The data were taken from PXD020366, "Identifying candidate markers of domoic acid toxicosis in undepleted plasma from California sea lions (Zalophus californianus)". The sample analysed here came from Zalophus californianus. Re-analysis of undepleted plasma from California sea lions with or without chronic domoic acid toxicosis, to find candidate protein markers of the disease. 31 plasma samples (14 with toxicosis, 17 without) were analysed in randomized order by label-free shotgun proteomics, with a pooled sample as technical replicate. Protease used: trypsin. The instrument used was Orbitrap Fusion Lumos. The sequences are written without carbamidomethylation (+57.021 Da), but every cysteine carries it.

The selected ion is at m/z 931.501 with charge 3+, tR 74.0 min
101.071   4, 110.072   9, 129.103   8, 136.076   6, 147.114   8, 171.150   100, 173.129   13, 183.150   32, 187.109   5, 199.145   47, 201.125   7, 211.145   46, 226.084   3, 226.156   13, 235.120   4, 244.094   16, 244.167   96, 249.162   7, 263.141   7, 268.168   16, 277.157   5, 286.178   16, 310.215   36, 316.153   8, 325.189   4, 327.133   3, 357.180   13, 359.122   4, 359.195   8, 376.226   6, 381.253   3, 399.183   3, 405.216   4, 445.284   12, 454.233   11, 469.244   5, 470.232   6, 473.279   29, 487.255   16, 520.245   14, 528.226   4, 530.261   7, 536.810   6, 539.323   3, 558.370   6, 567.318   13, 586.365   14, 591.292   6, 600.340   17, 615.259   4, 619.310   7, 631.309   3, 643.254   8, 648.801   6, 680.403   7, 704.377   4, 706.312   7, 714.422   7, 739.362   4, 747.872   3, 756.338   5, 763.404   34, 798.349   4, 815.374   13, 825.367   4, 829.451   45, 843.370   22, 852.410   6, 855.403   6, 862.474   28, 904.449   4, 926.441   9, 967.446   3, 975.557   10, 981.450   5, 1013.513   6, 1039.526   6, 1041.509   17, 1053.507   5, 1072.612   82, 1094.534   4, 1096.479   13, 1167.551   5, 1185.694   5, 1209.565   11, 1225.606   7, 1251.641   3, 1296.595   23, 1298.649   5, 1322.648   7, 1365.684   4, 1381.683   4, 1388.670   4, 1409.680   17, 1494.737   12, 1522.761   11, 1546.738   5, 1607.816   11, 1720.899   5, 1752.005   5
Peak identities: {"147.114": "y(1)+ +K", "244.167": "y(2)+ +P", "359.195": "y(3)+ +D", "487.255": "y(4)+ +Q", "600.340": "y(5)+ +I", "763.404": "y(6)+ +Y", "862.474": "y(7)+ +V", "975.557": "y(8)+ +L", "1072.612": "y(9)+ +P", "536.810": "y(9)++", "1185.694": "y(10)+ +I", "714.422": "y(12)++ +EL", "1752.005": "y(15)+ +PLN", "199.145": "b(2)+ +VV", "286.178": "b(3)+ +S", "904.449": "b(8)+", "1041.509": "b(9)+ +H", "1251.641": "b(11)+ +PL", "1365.684": "b(12)+ +N", "1494.737": "b(13)+ +E", "747.872": "b(13)++", "1607.816": "b(14)+ +L", "1720.899": "b(15)+ +I", "129.103": "y(1)-H2O+", "226.156": "y(2)-H2O+", "469.244": "y(4)-H2O+", "470.232": "y(4)-NH3+", "268.168": "b(3)-H2O+", "381.253": "b(4)-H2O+", "739.362": "b(7)-H2O+", "171.150": "a(2)+", "1013.513": "a(9)+", "173.129": "int(SL-CO)", "183.150": "int(PL-CO)", "187.109": "int(VS)", "201.125": "int(SL)", "211.145": "int(PL)", "226.084": "int(EN-H2O)", "235.120": "int(HP)", "244.094": "int(EN)", "249.162": "int(YI-CO)", "263.141": "int(VY)", "277.157": "int(YI)", "310.215": "int(PLV)", "316.153": "int(SLD)", "325.189": "int(PLN)", "357.180": "int(LNE)", "359.122": "int(DEN)", "376.226": "int(LVY)", "399.183": "int(NFH)", "405.216": "int(YIQ)", "454.233": "int(PLNE)", "473.279": "int(PLVY)", "520.245": "int(YIQD)", "528.226": "int(ENFH)", "567.318": "int(PLNEL)", "586.365": "int(PLVYI)", "680.403": "int(PLNELI)", "101.071": "immonium Q", "110.072": "immonium H", "136.076": "immonium Y"}
Proposed peptide: VVSLDENFHPLNELIPLVYIQDPK
Match confidence: 99%
Modified residues: none; Elemental formula: C130H202N30O38; Theoretical neutral mass: 2791.4796 Da; Cleavages seen: 17 of 23; Protein: Alpha-2-macroglobulin (LOC113922167, A0A6J2D0A8); Protein positions: 148-171; Species: Zalophus californianus; Neutral mass: 2791.481 Da
Likely also present: STQDTVMALDALSAYWIASHTPEER (3+, m/z 931.44): y(4)+ 530.261, y(5)+ 631.309, y(7)+ 855.403, y(8)+ 926.441, y(9)+ 1039.526, y(10)+ 1225.606, y(11)+ 1388.670, y(13)+ 1546.738